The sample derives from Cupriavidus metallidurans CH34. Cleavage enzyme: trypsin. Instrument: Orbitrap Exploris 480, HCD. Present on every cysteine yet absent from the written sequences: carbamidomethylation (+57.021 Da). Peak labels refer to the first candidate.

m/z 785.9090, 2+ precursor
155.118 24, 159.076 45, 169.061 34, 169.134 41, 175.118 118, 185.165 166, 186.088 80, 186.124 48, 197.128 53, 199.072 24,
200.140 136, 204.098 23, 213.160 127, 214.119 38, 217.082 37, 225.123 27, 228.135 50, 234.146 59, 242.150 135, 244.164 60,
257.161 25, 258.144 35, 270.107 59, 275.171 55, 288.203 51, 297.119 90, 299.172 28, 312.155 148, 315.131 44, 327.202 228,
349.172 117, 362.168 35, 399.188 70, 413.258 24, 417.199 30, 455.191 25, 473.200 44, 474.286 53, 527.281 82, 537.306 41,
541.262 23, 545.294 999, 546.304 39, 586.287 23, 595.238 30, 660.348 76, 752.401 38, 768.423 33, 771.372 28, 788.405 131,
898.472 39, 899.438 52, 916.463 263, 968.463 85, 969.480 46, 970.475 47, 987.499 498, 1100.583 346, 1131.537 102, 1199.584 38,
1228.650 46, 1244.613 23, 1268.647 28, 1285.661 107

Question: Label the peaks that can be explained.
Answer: {"y2": 275.17, "y4": 537.31, "y6": 752.40, "y8": 968.46, "y9": 1131.54, "y10": 1244.61, "b2": 213.16, "b3": 327.20, "y2-H2O": 257.16, "y2-NH3": 258.14, "a2": 185.17}

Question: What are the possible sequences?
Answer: IVNIYTDSQYVQK
Reliability: 99%
Competing matches: none

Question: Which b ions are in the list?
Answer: b2 and b3.

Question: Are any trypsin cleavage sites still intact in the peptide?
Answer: There are none.

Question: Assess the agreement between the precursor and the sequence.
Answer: theoretical_mz=785.9092; error=-0.3 ppm.